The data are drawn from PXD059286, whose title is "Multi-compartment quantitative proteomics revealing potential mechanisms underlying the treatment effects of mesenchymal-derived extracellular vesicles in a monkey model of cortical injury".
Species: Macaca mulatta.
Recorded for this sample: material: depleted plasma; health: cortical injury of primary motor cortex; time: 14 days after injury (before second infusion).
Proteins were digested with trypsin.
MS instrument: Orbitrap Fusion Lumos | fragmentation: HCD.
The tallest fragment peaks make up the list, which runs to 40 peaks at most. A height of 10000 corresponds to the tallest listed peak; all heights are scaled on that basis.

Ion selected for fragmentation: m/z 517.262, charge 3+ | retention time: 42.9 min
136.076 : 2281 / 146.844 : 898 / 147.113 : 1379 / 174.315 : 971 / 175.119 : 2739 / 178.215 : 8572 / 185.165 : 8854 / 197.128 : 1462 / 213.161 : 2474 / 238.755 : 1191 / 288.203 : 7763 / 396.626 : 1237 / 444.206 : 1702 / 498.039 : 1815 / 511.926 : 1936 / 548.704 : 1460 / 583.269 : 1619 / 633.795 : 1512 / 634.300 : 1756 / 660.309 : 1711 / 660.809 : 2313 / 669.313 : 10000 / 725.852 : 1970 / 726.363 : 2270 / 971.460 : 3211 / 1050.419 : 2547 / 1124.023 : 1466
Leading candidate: VIATGHSHESQDLR (confidence 99%)
Calculated monoisotopic mass: 1548.7645 Da; Share of listed intensity explained: 62%; Cleavages seen: 7 of 13; Precursor neutral mass: 1548.764 Da; Order not fixed by the main ion series: G5-H6, S7-D12
Ions assigned: {"175.119": "y1", "185.165": "a2", "213.161": "b2", "288.203": "y2", "444.206": "internal-SQDL", "583.269": "y10^2+", "633.795": "y11^2+", "634.300": "y11^2+ isotope", "660.309": "y12-H2O^2+", "660.809": "y12-NH3^2+", "669.313": "y12^2+", "725.852": "y13^2+", "971.460": "y8"}